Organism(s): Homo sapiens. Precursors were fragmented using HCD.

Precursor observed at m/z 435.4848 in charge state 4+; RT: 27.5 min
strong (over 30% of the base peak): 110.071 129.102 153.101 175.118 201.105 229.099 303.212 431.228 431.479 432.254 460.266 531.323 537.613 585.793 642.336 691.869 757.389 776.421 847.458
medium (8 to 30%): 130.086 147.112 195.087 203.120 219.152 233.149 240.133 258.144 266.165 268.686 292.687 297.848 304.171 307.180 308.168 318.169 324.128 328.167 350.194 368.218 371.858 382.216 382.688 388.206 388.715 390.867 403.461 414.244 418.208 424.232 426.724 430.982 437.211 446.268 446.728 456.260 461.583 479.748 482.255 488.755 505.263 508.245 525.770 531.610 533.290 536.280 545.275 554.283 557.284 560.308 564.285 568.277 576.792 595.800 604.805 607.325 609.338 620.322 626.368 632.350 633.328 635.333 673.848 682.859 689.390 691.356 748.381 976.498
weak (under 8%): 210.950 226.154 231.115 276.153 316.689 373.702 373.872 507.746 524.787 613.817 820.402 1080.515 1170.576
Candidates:
1. KPMVLGHEASGTVEKVG, probability 90%
Mods: none
Chemical formula: C75H127N21O24S
Calculated monoisotopic mass: 1737.9084 Da
Explained intensity: 61%
Cleavages seen: 12 of 16
Protein: Sorbitol dehydrogenase (SORD, Q00796)
Position in protein: 64-80
Measured neutral mass: 1737.910 Da
Identified fragments: y5 531.32, y5^2 266.17, y6 632.35, y6^2 316.69, y7 689.39, y8 776.42, y8^2 388.72, y9 847.46, y9^2 424.23, y10 976.50, y10^2 488.76, y11^2 557.28, y11^3 371.86, y12 1170.58, y12^2 585.79, y12^3 390.87, y13^2 642.34, y14^2 691.87, y14^3 461.58, y15^2 757.39, y15^3 505.26, y16^3 537.61, y16^4 403.46, b2 226.15, b4 456.26, b6 626.37, b7^2 382.22, b9^2 482.26, b10^2 525.77, b11^2 554.28, b12^2 604.81, y6-NH3^2 308.17, y10-H2O^2 479.75, y12-H2O^2 576.79, y13-H2O^2 633.33, y14-H2O^2 682.86, y15-H2O^2 748.38, b6-NH3 609.34, b7-NH3^2 373.70, b11-H2O^2 545.28, b12-H2O^2 595.80, precursor-H2O^4 430.98, precursor-NH3^4 431.23, int(GH) 195.09, int(PM-CO) 201.11, int(MV-CO) 203.12, int(PM) 229.10, int(MV) 231.12, int(EK-H2O) 240.13, int(EK) 258.14, int(PMVLGH) 635.33, immonium H 110.07, precursor-NH3^4 iso1 431.48